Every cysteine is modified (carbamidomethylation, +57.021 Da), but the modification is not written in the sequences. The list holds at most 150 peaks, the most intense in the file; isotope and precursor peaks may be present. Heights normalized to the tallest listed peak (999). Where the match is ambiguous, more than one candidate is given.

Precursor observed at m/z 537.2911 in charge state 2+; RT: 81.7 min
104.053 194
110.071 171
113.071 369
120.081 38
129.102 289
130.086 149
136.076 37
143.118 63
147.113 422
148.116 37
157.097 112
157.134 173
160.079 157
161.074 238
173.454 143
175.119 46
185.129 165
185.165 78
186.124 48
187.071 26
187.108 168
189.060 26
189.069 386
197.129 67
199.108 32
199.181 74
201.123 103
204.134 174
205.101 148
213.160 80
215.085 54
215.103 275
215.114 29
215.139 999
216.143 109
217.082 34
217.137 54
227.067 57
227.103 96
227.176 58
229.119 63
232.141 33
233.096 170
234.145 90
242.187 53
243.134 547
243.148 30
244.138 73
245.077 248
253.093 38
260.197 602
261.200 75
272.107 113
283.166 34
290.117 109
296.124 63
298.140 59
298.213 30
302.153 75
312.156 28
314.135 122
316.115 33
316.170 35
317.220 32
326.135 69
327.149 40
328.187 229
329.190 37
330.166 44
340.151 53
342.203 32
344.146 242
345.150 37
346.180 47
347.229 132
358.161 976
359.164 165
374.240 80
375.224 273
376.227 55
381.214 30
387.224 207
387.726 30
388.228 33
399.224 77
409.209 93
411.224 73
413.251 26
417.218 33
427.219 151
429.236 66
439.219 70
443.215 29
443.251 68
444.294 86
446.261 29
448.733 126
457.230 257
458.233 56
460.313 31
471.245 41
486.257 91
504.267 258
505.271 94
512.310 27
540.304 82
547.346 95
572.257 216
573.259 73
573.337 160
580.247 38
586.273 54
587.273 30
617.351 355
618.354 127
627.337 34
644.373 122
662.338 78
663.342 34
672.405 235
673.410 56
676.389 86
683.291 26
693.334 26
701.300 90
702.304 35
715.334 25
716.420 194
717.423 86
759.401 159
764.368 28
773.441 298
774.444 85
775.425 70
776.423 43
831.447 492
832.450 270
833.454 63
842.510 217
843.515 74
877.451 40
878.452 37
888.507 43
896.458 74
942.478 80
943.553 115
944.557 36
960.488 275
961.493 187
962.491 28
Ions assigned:
- y1, 147.113
- y2, 260.197
- y3, 375.224
- y4, 504.267
- y5, 617.351
- y6, 716.420
- y7, 831.447
- y8, 960.488
- b2, 243.134
- b3, 358.161
- b4, 457.230
- y1-H2O, 129.102
- y1-NH3, 130.086
- y2-H2O, 242.187
- y4-H2O, 486.257
- y8-H2O, 942.478
- b3-H2O, 340.151
- b4-H2O, 439.219
- a2, 215.139
- a3, 330.166
- a4, 429.236
- internal-EDV-H2O, 326.135
- internal-DVL, 328.187
- internal-VLE, 342.203
- internal-EDV, 344.146
- internal-LEDI, 471.245
- y1 isotope, 148.116
- a2 isotope, 216.143
- b2 isotope, 244.138
- y2 isotope, 261.200
- internal-DVL isotope, 329.190
- internal-EDV isotope, 345.150
- b3 isotope, 359.164
- y3 isotope, 376.227
- b4 isotope, 458.233
- y4 isotope, 505.271
- y5 isotope, 618.354
- y6 isotope, 717.423
- y7 isotope, 832.450
- y7 2nd isotope, 833.454
- y8 isotope, 961.493
- y8 2nd isotope, 962.491
Rank 1: IEDVLEDIK
Reliability: 99%
Formula: C47H80N10O18 | Share of listed intensity explained: 47% | Backbone bonds with an ion: 8 of 8 | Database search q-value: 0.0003 | Organism: Fusobacterium nucleatum

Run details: The material is from Fusobacterium nucleatum subsp. nucleatum ATCC 23726. Sample conditions: strain: ATCC 23726; material: cells; genome: NZ_CP028109.1. Enzymatic digestion was performed using trypsin. Instrument: Orbitrap Fusion, HCD.